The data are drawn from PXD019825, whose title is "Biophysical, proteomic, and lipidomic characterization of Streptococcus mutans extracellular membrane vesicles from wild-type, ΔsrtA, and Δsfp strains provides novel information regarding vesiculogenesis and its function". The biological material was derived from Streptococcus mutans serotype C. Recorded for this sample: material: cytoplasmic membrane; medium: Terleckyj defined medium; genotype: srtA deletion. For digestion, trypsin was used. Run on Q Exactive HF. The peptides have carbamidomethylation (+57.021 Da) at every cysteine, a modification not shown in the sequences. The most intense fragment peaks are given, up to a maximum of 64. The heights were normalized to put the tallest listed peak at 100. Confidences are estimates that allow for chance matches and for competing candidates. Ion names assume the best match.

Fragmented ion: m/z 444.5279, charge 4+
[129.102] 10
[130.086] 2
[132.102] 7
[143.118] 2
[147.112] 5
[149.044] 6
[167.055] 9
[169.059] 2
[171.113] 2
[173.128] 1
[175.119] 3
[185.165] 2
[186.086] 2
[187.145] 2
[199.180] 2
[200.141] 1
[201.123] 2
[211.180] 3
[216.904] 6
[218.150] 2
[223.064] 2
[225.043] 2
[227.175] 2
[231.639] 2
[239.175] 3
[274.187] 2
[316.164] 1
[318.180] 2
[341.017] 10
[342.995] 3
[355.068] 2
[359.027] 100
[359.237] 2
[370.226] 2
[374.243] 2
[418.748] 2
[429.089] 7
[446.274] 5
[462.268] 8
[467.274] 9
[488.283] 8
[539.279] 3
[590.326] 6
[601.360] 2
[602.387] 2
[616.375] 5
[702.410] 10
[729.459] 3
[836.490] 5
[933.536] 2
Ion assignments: 129.102 (y1-H2O+), 130.086 (y1-NH3+), 147.112 (y1+), 316.164 (b3-NH3+), 370.226 (y6++), 418.748 (y7++), 446.274 (b4+), 467.274 (y8++), 602.387 (y5+), 616.375 (b6+), 729.459 (b7+), 836.490 (y7+), 933.536 (y8+)
Ranking: {"KFGLIGLLPPHIQTLK": "99%"}
Mass error: -2.5 ppm | Explained intensity: 19% | Bonds covered: 8 of 15 | Measured neutral mass: 1774.082 Da